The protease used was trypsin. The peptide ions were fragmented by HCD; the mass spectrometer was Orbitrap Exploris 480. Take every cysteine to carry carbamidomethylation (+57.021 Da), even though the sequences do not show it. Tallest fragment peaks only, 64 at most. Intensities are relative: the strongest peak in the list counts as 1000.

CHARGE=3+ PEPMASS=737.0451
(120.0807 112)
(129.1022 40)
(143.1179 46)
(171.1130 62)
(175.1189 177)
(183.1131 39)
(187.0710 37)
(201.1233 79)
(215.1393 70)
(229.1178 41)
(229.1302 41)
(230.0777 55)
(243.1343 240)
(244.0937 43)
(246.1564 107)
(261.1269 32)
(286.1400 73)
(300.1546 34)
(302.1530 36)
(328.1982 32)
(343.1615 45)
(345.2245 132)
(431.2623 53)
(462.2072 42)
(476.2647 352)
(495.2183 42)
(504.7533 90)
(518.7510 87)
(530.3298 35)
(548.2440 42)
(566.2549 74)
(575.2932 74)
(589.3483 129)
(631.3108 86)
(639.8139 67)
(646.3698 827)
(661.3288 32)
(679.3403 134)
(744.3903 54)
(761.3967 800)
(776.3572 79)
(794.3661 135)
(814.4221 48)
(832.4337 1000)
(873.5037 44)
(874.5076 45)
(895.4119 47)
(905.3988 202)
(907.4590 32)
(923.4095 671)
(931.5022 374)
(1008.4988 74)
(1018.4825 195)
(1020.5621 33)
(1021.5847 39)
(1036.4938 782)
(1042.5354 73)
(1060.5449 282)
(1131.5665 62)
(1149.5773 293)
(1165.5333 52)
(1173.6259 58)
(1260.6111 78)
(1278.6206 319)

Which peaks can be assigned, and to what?
175.1189 = y1, 246.1564 = y2, 345.2245 = y3, 476.2647 = y4, 589.3483 = y5, 646.3698 = y6, 761.3967 = y7, 832.4337 = y8, 931.5022 = y9, 1060.5449 = y10, 1173.6259 = y11, 187.0710 = b2, 300.1546 = b3, 566.2549 = b5, 679.3403 = b6, 794.3661 = b7, 923.4095 = b8, 462.2072 = b8²⁺, 1036.4938 = b9, 518.7510 = b9²⁺, 1149.5773 = b10, 575.2932 = b10²⁺, 1278.6206 = b11, 639.8139 = b11²⁺, 229.1302 = y2-NH3, 328.1982 = y3-NH3, 814.4221 = y8-H2O, 1042.5354 = y10-H2O, 548.2440 = b5-H2O, 661.3288 = b6-H2O, 776.3572 = b7-H2O, 905.3988 = b8-H2O, 1018.4825 = b9-H2O, 1131.5665 = b10-H2O, 1260.6111 = b11-H2O, 895.4119 = a8, 1008.4988 = a9, 143.1179 = internal GI-CO, 171.1130 = internal GI, 201.1233 = internal LD-CO, 215.1393 = internal IE-CO, 229.1178 = internal LD, 243.1343 = internal IE, 244.0937 = internal ADG, 286.1400 = internal VAD, 302.1530 = internal GLM, 343.1615 = internal VADG, 495.2183 = internal EHLD

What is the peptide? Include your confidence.
EGIEHLDEILEVADGLMVAR
How sure: 0.99
Alternative assignments: none close
Further peaks fit a co-eluting peptide: M(ox)LADLAINDAAAFTELVNVAK/3 at m/z 736.05, with 261.1269 = b2, 431.2623 = y4, 530.3298 = y5, 631.3108 = b6, 744.3903 = b7, 873.5037 = y8